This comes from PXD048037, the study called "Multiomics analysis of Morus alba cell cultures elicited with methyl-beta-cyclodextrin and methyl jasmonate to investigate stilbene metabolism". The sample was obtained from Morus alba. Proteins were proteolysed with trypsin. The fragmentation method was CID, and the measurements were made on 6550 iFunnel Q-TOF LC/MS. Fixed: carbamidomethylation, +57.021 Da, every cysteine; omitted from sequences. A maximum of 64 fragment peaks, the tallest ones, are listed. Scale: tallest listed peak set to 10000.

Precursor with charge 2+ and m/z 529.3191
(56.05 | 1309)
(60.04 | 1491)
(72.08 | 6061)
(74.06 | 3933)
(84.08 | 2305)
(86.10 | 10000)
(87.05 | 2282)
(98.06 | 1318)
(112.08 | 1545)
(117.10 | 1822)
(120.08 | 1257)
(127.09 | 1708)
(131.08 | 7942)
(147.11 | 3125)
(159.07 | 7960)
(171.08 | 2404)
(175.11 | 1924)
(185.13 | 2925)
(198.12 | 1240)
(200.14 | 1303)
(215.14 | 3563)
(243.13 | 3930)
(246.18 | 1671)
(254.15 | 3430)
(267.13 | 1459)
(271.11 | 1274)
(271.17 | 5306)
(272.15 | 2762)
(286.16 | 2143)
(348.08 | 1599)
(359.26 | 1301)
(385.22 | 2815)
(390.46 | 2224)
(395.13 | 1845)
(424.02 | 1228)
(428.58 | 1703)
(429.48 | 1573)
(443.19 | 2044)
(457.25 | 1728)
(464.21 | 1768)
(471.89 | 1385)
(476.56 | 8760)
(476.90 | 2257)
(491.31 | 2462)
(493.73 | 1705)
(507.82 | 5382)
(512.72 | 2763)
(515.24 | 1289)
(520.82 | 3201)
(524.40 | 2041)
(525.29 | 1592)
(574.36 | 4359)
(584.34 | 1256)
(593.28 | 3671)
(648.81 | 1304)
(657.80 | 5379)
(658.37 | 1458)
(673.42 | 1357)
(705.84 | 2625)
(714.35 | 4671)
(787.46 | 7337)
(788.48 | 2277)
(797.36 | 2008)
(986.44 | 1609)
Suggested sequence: VK(carb)NVGASLVK - good, 90%
Theoretical neutral mass: 1056.6291 Da; Precursor error: -5.2 ppm; Bond coverage: 6 of 9; Measured neutral mass: 1056.624 Da; Order not shown by the fragments: V1-K2, G5-S7
Annotation: 86.10 (Imm-L/I), 787.46 (y8), 72.08 (Imm-V), 271.17 (b2), 574.36 (y6), 254.15 (b2-NH3), 147.11 (y1), 385.22 (b3), 84.08 (Imm-K-NH3), 246.18 (y2), 60.04 (Imm-S), 673.42 (y7), 359.26 (y3)